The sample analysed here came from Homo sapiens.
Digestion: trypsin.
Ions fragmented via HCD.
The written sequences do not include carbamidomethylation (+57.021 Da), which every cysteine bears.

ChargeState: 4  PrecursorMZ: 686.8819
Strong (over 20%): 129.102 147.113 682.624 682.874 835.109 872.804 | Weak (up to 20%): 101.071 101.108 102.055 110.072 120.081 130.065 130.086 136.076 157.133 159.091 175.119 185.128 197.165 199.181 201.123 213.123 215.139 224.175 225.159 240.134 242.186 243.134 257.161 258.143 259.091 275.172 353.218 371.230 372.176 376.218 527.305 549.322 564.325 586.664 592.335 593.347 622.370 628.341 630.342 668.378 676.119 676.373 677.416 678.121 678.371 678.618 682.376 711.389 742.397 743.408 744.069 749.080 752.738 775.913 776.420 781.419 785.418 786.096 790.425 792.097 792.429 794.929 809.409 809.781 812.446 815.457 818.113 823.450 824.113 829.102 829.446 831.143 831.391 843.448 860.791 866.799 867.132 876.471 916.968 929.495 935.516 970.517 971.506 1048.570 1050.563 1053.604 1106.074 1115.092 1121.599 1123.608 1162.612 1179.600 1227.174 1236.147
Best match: KLEELELDEQQRKRLEAFLTQK - 0.99
Modifications: none
Molecular formula: C120H202N34O39
Calculated mass: 2743.4868 Da
Mass error: +4.2 ppm
Matched intensity: 62%
Backbone bonds with an ion: 12 of 21
From protein: Dual specificity mitogen-activated protein kinase kinase 1 (MAP2K1, Q02750)
Taxon: Homo sapiens
Neutral mass: 2743.498 Da
Labelled peaks: 129.102 (y1-H2O+) | 682.874 (p-NH3++++ 13C) | 682.624 (p-NH3++++) | 835.109 (y20+++) | 872.804 (y21+++) | 147.113 (y1+) | 592.335 (y14+++) | 130.086 (y1-NH3+) | 792.429 (y19+++ 13C) | 867.132 (b21+++ 13C) | 101.071 (immonium Q) | 120.081 (immonium F) | 258.143 (y2-NH3+) | 242.186 (b2+) | 682.376 (p-H2O++++) | 792.097 (y19+++) | 866.799 (b21+++) | 824.113 (b20+++) | 749.080 (y18+++) | 102.055 (immonium E) | 257.161 (y2-H2O+) | 101.108 (a1+) | 790.425 (b19+++) | 668.378 (y16+++) | 225.159 (b2-NH3+) | 711.389 (y17+++) | 970.517 (b8+) | 372.176 (int(LEE)) | 376.218 (y3+) | 275.172 (y2+) | 742.397 (b6+) | 549.322 (y13+++) | 224.175 (b2-H2O+) | 752.738 (b18+++) | 371.230 (b3+) | 353.218 (b3-H2O+)